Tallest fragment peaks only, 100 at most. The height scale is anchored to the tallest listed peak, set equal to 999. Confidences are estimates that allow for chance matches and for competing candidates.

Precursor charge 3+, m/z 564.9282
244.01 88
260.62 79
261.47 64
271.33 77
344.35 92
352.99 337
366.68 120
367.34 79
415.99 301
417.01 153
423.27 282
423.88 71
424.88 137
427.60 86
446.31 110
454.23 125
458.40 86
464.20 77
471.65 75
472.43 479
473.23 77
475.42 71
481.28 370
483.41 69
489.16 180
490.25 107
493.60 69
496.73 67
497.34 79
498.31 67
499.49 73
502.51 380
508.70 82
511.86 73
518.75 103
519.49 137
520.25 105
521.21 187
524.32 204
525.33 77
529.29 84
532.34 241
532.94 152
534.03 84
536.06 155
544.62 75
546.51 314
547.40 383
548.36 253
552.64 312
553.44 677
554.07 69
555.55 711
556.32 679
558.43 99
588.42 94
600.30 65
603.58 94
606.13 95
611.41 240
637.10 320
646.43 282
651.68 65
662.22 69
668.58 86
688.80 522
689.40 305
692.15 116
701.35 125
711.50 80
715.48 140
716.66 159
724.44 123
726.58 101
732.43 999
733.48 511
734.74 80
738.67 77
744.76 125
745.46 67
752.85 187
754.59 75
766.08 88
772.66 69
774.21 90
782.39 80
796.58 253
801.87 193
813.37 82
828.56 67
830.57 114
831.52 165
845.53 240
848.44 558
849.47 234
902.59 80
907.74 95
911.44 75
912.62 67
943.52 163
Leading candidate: LDENPYIDSNGDVNK, probability 99%
PTMs: none | Explained intensity: 21% | Cleavages seen: 9 of 14 | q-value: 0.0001 | Stretches of unproven order: L1-E3, P5-Y6, D12-N14
Assigned peaks:
367.34 y7²⁺
423.27 b7²⁺
424.88 y8²⁺
475.42 y4
524.32 b9²⁺
532.34 y5
611.41 y11²⁺
646.43 y6
668.58 y12²⁺
732.43 b6
774.21 b14²⁺
845.53 b7
848.44 y8
849.47 y8 13C

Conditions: The study covers Bathymodiolus thermophilus and Bathymodiolus azoricus. Experimental condition: material: gill tissue. Proteins were digested with trypsin. MS2 resolution: low (0.5 m/z tolerance).